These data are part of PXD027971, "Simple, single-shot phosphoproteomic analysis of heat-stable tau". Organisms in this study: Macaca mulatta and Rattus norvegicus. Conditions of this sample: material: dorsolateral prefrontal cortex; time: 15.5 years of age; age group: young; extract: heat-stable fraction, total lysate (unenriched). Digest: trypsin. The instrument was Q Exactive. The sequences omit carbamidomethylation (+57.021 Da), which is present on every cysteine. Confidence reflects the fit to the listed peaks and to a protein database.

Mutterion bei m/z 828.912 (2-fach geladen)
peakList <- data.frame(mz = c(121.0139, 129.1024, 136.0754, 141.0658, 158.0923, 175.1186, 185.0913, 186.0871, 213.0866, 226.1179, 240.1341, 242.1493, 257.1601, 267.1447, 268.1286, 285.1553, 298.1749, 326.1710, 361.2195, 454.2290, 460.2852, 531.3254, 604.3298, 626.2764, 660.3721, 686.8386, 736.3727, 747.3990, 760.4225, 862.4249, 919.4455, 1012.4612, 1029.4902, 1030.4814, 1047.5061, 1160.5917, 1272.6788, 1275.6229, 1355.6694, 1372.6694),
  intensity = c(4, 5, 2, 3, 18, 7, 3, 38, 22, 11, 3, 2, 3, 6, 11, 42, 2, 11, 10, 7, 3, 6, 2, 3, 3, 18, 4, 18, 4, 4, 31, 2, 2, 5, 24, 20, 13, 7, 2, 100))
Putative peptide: NAVPDIQGDSEAVSVR
Reliability: 99%
Theoretical neutral mass: 1655.8115 Da
Share of listed intensity explained: 89%
Measured neutral mass: 1655.809 Da
Residues the ladder does not order: N1-A2, S14-V15
Matched peaks: 1372.6694 = y13, 285.1553 = b3, 186.0871 = b2, 919.4455 = y9, 1047.5061 = y10, 213.0866 = internal-PD, 1160.5917 = y11, 158.0923 = a2, 686.8386 = y13(2+), 747.3990 = y7, 268.1286 = b3-17, 326.1710 = internal-PDI, 361.2195 = y3, 1275.6229 = y12, 175.1186 = y1, 454.2290 = internal-PDIQ, 531.3254 = y5, 267.1447 = b3-18, 1030.4814 = y10-17, 736.3727 = y14(2+), 862.4249 = y8, 185.0913 = internal-PD-28, 660.3721 = y6, 626.2764 = internal-PDIQGD, 460.2852 = y4, 257.1601 = a3, 1029.4902 = y10-18, 242.1493 = internal-IQ